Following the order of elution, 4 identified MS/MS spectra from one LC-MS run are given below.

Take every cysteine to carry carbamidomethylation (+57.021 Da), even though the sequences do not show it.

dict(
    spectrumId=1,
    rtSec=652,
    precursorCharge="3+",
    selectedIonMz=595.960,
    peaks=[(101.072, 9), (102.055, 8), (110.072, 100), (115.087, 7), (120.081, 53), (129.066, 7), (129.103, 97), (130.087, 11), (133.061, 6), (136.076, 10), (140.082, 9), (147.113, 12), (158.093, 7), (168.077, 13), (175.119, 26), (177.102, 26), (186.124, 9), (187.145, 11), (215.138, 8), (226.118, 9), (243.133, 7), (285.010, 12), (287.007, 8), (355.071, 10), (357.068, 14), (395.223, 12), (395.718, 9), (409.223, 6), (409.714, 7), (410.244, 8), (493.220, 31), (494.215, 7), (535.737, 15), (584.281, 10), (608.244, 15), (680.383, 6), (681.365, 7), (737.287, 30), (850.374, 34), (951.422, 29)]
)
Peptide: QGKLEAAHTLEDCASR (prob. 90%)
Protein's organism: Homo sapiens
Observed mass: 1784.858 Da
Peak annotations: 101.072 = a1, 102.055 = Imm-E, 110.072 = Imm-H, 158.093 = a2, 168.077 = b2-H2O, 175.119 = y1, 186.124 = int. GK, 187.145 = int. TL-CO, 215.138 = int. TL, 243.133 = int. LE, 409.223 = b8-H2O²⁺, 409.714 = b8-NH3²⁺, 410.244 = b4-NH3, 493.220 = y4, 535.737 = y9-H2O²⁺, 608.244 = y5, 681.365 = b7-NH3, 737.287 = y6, 850.374 = y7, 951.422 = y8

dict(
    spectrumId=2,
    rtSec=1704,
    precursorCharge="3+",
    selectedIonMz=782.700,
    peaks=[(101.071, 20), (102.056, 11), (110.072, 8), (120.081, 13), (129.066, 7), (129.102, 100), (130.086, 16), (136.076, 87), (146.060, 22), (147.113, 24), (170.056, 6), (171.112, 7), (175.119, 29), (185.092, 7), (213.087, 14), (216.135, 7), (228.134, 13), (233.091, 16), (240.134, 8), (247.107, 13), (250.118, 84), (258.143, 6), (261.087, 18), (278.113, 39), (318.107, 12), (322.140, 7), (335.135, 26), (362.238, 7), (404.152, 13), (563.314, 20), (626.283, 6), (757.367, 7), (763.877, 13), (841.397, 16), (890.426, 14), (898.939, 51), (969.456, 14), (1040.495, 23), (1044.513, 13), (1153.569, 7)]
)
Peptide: NYGSQPPSSSTSLAQYDSNSKK (prob. 90%)
Protein's organism: Homo sapiens
Observed mass: 2345.078 Da
Peak annotations: 101.071 = Imm-Q, 129.102 = y1-H2O, 130.086 = y1-NH3, 136.076 = Imm-Y, 147.113 = y1, 185.092 = int. PS, 216.135 = int. SK, 250.118 = a2, 261.087 = b2-NH3, 278.113 = b2, 318.107 = b3-NH3, 335.135 = b3, 362.238 = y3, 404.152 = b4-H2O, 563.314 = y5, 841.397 = y7, 890.426 = y17-NH3²⁺, 898.939 = y17²⁺, 969.456 = y8, 1040.495 = y9, 1153.569 = y10

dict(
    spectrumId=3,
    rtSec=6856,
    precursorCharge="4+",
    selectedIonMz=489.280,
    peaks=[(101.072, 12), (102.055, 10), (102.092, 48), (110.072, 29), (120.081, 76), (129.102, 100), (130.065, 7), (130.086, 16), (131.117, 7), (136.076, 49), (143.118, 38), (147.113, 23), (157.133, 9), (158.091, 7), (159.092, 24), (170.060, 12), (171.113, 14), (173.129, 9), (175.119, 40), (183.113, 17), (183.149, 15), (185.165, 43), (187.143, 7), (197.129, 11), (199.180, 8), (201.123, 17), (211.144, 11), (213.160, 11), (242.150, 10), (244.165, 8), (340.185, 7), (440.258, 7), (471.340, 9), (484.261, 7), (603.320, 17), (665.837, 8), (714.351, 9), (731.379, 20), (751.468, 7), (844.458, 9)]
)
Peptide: VLGLIKPLEM[Oxidation]LQDQGKR (prob. 90%)
Protein's organism: Homo sapiens
Observed mass: 1953.091 Da
Peak annotations: 101.072 = Imm-Q, 102.055 = Imm-E, 158.091 = y1-NH3, 175.119 = y1, 185.165 = a2, 213.160 = b2, 340.185 = int. PLE, 603.320 = y5, 665.837 = y11²⁺, 714.351 = y6-NH3, 731.379 = y6, 844.458 = y7

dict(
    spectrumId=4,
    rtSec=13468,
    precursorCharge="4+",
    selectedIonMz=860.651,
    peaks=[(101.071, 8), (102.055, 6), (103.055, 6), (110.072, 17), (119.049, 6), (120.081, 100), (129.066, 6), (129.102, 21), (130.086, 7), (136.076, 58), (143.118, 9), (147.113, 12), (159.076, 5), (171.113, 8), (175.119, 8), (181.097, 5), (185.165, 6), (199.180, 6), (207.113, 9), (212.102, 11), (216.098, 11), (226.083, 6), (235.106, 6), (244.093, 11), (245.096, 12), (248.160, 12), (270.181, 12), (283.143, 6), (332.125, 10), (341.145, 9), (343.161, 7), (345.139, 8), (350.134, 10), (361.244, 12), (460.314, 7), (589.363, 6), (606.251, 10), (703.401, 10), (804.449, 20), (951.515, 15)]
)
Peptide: FSDAGQPM[Oxidation]SFVLEFHFEPNEYFTNEVLTK (prob. 90%)
Protein's organism: Homo sapiens
Observed mass: 3438.575 Da
Peak annotations: 101.071 = Imm-Q, 102.055 = Imm-E, 110.072 = Imm-H, 120.081 = Imm-F, 129.066 = int. AG, 129.102 = y1-H2O, 130.086 = y1-NH3, 136.076 = Imm-Y, 147.113 = y1, 207.113 = a2, 212.102 = int. PN, 216.098 = int. TN, 226.083 = int. NE-H2O, 235.106 = b2, 244.093 = int. NE, 245.096 = int. PM[Oxidation], 248.160 = y2, 332.125 = b3-H2O, 341.145 = int. EPN, 343.161 = int. NEV, 345.139 = int. TNE, 350.134 = b3, 361.244 = y3, 460.314 = y4, 606.251 = b6, 703.401 = y6, 804.449 = y7, 951.515 = y8

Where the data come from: The material is from Homo sapiens. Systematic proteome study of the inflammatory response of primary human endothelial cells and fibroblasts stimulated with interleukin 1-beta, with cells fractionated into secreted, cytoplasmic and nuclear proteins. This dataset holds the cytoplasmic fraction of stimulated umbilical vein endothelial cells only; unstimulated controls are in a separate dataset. Protein cleavage by trypsin. The fragmentation method was HCD.